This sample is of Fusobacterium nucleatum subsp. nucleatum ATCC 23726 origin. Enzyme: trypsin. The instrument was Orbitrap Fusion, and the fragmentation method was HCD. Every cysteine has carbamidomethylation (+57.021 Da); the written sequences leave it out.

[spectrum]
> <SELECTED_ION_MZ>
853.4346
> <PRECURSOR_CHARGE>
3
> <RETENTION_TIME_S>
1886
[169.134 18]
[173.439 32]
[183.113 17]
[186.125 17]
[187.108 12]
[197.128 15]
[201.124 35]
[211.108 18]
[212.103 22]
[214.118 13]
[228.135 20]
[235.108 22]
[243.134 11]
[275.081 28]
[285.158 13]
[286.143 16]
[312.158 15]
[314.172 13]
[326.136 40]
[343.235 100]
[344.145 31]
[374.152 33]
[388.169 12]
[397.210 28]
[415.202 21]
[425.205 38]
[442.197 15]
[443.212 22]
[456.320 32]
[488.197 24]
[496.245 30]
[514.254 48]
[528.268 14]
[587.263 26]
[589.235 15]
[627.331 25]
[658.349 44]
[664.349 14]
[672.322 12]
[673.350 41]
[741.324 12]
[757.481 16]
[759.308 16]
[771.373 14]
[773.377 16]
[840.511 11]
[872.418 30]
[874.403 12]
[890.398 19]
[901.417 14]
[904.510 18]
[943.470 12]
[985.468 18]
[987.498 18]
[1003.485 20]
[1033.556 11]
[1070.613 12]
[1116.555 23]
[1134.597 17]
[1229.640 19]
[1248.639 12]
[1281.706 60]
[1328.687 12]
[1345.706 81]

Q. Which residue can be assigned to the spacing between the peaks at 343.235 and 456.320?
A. The observed gap, 113.085, agrees with the residue mass of leucine or isoleucine (L/I), 113.084.

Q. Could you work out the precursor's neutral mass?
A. A neutral mass of 2557.282 Da follows from (m/z − 1.00728) × 3.

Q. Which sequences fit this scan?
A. EVDVAINCVNVPNTEM[Oxidation]STILPVK
Assignment confidence: high, 99%

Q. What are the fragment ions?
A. int. VP-CO (169.13) | int. VN-CO (186.13) | int. VP (197.13) | a2 (201.12) | b2-H2O (211.11) | int. PN (212.10) | int. VN (214.12) | int. IN (228.14) | int. NC (275.08) | int. VDV (314.17) | b3-H2O (326.14) | y3 (343.24) | b3 (344.15) | b4-H2O (425.21) | b4 (443.21) | y4 (456.32) | b5-H2O (496.25) | b5 (514.25) | b6 (627.33) | y12-H2O^2 (664.35) | y12^2 (673.35) | y7 (757.48) | y8-CH4SO (840.51) | b8 (901.42) | y8 (904.51) | y9 (1033.56) | y10-CH4SO (1070.61) | y10 (1134.60) | y11 (1248.64) | y12-CH4SO (1281.71) | y12-NH3 (1328.69) | y12 (1345.71)

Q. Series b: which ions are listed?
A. b3, b4, b5, b6 and b8.